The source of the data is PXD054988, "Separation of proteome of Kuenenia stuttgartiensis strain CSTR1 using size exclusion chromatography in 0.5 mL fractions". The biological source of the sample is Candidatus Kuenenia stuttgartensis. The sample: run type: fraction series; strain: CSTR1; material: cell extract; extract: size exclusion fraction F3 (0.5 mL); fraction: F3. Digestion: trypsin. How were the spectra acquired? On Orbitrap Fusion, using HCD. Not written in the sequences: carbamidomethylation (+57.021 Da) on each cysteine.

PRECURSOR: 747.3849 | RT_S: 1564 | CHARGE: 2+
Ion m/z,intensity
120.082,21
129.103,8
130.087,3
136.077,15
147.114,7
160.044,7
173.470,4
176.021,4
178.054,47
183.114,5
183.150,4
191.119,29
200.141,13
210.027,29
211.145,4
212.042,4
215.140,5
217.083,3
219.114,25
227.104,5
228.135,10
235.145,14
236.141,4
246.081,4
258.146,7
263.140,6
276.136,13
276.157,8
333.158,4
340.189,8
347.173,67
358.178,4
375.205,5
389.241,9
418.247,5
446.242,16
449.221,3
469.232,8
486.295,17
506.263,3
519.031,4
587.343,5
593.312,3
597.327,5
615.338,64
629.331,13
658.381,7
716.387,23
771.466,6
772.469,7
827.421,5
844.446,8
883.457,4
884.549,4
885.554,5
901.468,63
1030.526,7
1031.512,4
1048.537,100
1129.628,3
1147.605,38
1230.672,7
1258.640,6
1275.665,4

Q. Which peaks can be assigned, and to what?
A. 120.08 -> immonium F; 129.10 -> y1-H2O; 130.09 -> y1-NH3; 147.11 -> y1; 191.12 -> a2; 200.14 -> internal QV-CO; 219.11 -> b2; 227.10 -> internal PE; 228.14 -> internal QV; 258.15 -> y2-H2O; 276.14 -> internal FQ; 276.16 -> y2; 333.16 -> internal FGQ; 340.19 -> internal PEL; 347.17 -> b3; 375.21 -> internal FQV; 389.24 -> y3; 418.25 -> a4; 446.24 -> b4; 469.23 -> internal PELE; 593.31 -> b5; 597.33 -> y5-H2O; 615.34 -> y5; 629.33 -> y11-H2O^2+; 716.39 -> y6; 827.42 -> y7-NH3; 844.45 -> y7; 883.46 -> y8-H2O; 901.47 -> y8; 1030.53 -> y9-H2O; 1031.51 -> y9-NH3; 1048.54 -> y9; 1147.61 -> y10; 1258.64 -> y11-NH3; 1275.67 -> y11

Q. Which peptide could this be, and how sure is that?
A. AFQVFGQTPELEK 99%

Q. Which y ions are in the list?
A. y1, y2, y3, y5, y6, y7, y8, y9, y10 and y11.

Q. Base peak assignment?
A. The peak at m/z 1048.537 belongs to y9, i.e. the last 9 residues (FGQTPELEK), charge 1+.

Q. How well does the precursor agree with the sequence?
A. m/z calculated: 747.3854. Resulting error: -0.6 ppm.